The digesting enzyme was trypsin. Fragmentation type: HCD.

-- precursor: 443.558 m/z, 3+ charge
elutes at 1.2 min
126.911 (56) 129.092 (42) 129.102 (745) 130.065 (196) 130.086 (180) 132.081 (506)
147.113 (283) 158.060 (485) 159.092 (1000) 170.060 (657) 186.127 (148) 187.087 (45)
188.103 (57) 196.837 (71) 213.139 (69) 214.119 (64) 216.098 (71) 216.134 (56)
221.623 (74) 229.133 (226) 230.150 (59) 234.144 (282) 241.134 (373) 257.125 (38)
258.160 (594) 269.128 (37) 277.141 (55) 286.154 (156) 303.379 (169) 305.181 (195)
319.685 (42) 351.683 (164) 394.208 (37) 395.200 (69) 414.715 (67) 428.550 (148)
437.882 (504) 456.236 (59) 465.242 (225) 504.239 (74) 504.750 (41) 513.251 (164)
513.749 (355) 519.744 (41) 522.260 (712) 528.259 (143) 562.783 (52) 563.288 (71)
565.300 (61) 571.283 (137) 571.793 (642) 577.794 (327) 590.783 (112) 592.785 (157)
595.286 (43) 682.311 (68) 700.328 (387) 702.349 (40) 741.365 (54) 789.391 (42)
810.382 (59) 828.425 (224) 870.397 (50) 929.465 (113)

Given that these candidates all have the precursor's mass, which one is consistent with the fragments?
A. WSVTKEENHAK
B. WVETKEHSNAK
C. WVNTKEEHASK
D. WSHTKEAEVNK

Answer: C (WVNTKEEHASK). The b and y ion matches total 2 for A, 4 for B, 13 for C and 2 for D.

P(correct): 99%
Explained peaks: 129.10 [y1-H2O+], 130.09 [y1-NH3+], 147.11 [y1+], 159.09 [Imm-W], 188.10 [NT-CO internal], 214.12 [VN internal], 216.10 [NT internal], 216.13 [y2-H2O+], 221.62 [y4++], 230.15 [TK internal], 234.14 [y2+], 258.16 [a2+], 277.14 [y5-H2O++], 286.15 [b2+], 305.18 [y3+], 414.72 [y7++], 437.88 [precursor-NH3+++], 456.24 [y8-H2O++], 465.24 [y8++], 504.24 [b8-NH3++], 513.25 [y9-H2O++], 513.75 [y9-NH3++], 522.26 [y9++], 562.78 [y10-H2O++], 563.29 [y10-NH3++], 571.28 [y5+], 571.79 [y10++], 682.31 [y6-H2O+], 700.33 [y6+], 741.37 [b6-NH3+], 828.43 [y7+], 870.40 [b7-NH3+], 929.47 [y8+]